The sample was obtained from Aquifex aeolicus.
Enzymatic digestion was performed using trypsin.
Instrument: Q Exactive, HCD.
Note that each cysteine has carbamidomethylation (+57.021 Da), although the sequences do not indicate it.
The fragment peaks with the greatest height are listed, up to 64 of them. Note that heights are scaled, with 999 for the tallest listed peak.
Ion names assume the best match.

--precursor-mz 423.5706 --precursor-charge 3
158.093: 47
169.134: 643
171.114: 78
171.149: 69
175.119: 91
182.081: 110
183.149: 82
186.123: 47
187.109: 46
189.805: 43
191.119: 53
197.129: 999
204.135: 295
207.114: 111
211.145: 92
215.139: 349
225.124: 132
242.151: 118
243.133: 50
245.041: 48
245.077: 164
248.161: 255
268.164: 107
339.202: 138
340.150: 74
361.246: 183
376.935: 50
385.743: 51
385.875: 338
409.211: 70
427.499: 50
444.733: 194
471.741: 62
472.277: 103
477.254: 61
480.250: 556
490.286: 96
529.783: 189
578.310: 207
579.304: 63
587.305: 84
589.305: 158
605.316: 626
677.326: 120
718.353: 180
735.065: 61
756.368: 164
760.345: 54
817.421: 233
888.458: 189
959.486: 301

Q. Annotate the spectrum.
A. a2 183.149, y2-H2O 186.123, y2-NH3 187.109, y2 204.135, b2 211.145, internal VAA 242.151, internal PVA 268.164, internal PVAA 339.202, y11(3+) 385.875, y7(2+) 409.211, y8(2+) 444.733, y9-NH3(2+) 471.741, y9(2+) 480.250, y10(2+) 529.783, y11(2+) 578.310, y5 589.305, y6 718.353, y7 817.421, y8 888.458, y9 959.486

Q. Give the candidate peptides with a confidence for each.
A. IPVAAVENRDGK, 99%